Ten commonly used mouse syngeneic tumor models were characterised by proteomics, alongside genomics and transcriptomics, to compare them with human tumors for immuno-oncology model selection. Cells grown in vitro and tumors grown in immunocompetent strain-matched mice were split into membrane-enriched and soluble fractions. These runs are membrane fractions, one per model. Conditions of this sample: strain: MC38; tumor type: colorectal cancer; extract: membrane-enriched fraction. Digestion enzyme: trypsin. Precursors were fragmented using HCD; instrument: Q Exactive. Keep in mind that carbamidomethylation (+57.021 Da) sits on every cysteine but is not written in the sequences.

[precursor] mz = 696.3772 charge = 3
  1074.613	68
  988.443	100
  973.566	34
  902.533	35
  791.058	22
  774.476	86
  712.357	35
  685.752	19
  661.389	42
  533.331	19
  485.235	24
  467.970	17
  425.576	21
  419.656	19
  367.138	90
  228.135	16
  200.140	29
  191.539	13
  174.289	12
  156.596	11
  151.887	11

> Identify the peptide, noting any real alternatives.
1. NLQEQVMAVTAQIQALTTK [99%]

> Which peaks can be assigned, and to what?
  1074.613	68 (y10)
  988.443	100 (n/a)
  973.566	34 (y9)
  902.533	35 (y8)
  791.058	22 (n/a)
  774.476	86 (y7)
  712.357	35 (b6)
  685.752	19 (n/a)
  661.389	42 (y6)
  533.331	19 (y5)
  485.235	24 (b4)
  467.970	17 (n/a)
  425.576	21 (n/a)
  419.656	19 (n/a)
  367.138	90 (n/a)
  228.135	16 (b2)
  200.140	29 (a2)
  191.539	13 (n/a)
  174.289	12 (n/a)
  156.596	11 (n/a)
  151.887	11 (n/a)